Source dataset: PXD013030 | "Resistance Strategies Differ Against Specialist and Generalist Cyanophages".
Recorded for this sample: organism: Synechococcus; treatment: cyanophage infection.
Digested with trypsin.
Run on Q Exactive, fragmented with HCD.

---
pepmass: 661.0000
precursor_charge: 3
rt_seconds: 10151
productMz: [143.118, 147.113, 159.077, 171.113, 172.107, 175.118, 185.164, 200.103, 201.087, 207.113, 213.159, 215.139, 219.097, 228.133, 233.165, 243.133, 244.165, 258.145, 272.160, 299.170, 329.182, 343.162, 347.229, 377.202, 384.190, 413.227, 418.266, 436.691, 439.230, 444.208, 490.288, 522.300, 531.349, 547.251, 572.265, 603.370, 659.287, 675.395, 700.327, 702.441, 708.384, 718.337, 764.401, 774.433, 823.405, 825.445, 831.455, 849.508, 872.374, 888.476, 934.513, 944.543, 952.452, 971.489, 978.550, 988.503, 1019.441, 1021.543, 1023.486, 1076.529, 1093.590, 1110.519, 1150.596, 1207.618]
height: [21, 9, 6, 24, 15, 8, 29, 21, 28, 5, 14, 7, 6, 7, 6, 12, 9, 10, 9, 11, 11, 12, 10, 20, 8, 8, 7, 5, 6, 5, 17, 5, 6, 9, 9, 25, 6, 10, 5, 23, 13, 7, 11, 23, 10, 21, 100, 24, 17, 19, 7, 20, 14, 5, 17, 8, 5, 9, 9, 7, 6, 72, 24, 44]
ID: [Carbamidomethyl]-AAVSADSSGSFIGGGELASLK (0.75) or anything else (0.25)
Precursor neutral mass: 1979.978 Da
Ion assignments: {"y1": 147.113, "a2": 172.107, "b2": 200.103, "IGG internal": 228.133, "AVS internal": 258.145, "LAS internal": 272.160, "b3": 299.170, "AVSA internal": 329.182, "y3": 347.229, "y4": 418.266, "b5-H2O": 439.230, "y5": 531.349, "b6": 572.265, "y8": 774.433, "y9": 831.455, "b10-H2O": 872.374, "y10": 944.543, "b11-H2O": 1019.441}